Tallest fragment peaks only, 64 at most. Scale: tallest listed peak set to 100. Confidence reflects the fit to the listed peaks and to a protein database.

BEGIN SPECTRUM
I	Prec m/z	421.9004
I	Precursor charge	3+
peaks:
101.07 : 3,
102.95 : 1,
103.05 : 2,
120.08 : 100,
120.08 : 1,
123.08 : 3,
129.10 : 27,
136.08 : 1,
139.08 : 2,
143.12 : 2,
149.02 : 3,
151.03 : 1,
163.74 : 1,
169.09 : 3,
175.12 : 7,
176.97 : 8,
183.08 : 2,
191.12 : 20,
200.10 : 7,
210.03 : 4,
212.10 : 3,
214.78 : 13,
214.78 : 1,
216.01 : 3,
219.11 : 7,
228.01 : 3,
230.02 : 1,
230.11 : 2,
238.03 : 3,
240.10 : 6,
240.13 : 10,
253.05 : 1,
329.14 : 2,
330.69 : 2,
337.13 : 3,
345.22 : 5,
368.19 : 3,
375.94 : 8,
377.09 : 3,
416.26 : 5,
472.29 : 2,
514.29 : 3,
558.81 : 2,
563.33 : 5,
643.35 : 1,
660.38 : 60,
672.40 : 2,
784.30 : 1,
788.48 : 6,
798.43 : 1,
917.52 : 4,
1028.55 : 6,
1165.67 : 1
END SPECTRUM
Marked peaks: 175.12 -> y1 | 345.22 -> y3 | 416.26 -> y4 | 563.33 -> y5 | 660.38 -> y6 | 330.69 -> y6²⁺ | 788.48 -> y7 | 917.52 -> y8 | 558.81 -> y10²⁺ | 219.11 -> b2 | 643.35 -> y6-NH3 | 1028.55 -> y9-NH3 | 514.29 -> y9-H2O²⁺ | 191.12 -> a2 | 200.10 -> internal AQ | 329.14 -> internal AQE | 101.07 -> imm Q | 120.08 -> imm F
Putative peptide: FAQEKPFAGIR - very strong, 99%
Molecular formula: C59H90N16O15; Calculated monoisotopic mass: 1262.6772 Da; Backbone bonds with an ion: 9 of 10; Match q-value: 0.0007; Protein: Adenosylhomocysteinase (ahcY, P74008); Neutral mass: 1262.679 Da

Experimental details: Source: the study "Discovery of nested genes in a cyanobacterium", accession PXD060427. Origin (species): Synechocystis sp. PCC 6803. Experimental condition: strain: PCC 6803 wild type; material: cells; genotype: wild type carrying rhamnose-inducible FLAG-tagged protein plasmid; medium: CD medium, high-density cultivation; time: 24 h after rhamnose induction; extract: anti-FLAG co-immunoprecipitation eluate. The digestion used trypsin. Instrument: Q Exactive HF. Peaks come from MaxQuant's processed lists, in which most multiply charged fragments are given as 1+.